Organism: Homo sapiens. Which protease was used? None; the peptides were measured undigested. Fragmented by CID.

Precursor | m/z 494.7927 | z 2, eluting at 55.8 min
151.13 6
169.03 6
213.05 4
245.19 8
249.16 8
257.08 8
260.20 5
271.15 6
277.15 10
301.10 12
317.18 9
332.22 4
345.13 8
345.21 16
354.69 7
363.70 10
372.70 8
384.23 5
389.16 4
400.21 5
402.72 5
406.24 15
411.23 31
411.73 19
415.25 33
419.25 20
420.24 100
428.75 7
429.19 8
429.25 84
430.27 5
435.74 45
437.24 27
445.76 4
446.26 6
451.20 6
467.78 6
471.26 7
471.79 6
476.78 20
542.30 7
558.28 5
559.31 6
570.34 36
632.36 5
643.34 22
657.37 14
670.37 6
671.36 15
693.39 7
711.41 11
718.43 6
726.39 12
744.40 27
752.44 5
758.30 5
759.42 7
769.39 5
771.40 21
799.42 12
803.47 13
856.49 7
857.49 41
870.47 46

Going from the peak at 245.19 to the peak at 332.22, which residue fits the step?
The observed gap, 87.03, agrees with the residue mass of serine (S), 87.03.

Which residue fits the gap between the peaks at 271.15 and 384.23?
Measured gap 113.08 versus residue mass 113.08: a match to leucine or isoleucine (L/I).

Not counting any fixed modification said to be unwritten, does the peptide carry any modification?
None to report.

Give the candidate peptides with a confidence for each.
NRLSVSSLL (99%)

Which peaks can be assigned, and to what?
y2 = 245.19, b2 = 271.15, y3 = 332.22, b7-H2O^2+ = 363.70, b7^2+ = 372.70, b3 = 384.23, y4 = 419.25, b8-H2O^2+ = 420.24, b8^2+ = 429.25, b4 = 471.26, b5 = 570.34, b6 = 657.37, y7 = 718.43, b7-H2O = 726.39, b7 = 744.40, b8 = 857.49

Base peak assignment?
The peak at m/z 420.24 belongs to b8-H2O^2+, i.e. the first 8 residues (NRLSVSSL), charge 2+ after loss of water.

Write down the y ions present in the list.
y2, y3, y4 and y7.